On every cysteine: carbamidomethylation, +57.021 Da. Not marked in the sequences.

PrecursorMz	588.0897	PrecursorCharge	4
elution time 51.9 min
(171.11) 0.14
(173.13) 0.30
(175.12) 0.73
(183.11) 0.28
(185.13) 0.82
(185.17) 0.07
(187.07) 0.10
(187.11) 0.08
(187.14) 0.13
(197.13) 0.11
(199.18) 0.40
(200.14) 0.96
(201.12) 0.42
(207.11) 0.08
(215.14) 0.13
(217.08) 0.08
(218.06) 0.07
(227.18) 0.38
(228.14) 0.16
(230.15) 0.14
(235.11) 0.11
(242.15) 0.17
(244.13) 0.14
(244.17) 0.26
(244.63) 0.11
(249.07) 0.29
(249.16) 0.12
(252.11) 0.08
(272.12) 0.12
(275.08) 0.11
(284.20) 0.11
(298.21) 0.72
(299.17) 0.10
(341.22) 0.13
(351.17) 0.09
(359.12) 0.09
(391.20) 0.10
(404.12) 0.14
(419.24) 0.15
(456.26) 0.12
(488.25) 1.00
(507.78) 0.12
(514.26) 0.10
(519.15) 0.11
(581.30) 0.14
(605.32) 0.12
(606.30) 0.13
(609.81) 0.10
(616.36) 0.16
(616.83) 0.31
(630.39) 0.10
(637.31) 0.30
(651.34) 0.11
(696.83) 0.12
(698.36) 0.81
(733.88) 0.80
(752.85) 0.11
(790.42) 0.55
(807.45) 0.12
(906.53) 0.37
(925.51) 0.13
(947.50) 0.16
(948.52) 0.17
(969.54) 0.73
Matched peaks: 175.12 y1 +R, 391.20 y3 +TD, 488.25 y4 +P, 244.63 y4++, 969.54 y9, 228.14 b2 +NI, 341.22 b3 +L, 200.14 a2
Matches:
1. NILYHNLGLLTKPGTLLPTDR - 90%
Formula: C107H177N29O30; Error: +3.4 ppm; Matched intensity: 25%; Bonds covered: 6 of 20; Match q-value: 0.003; Protein: Cell surface hyaluronidase (Cemip2, Q5FWI3); Position in protein: 615-635; Protein's organism: Mus musculus; Precursor neutral mass: 2348.330 Da

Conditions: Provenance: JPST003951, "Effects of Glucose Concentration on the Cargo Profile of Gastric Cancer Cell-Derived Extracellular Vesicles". This sample is of Mus musculus origin. Experimental condition: strain: GAN-KP gastric cancer cells; material: extracellular vesicles from conditioned medium. Proteins were cut into peptides with trypsin. Mass spectrometer: Q Exactive.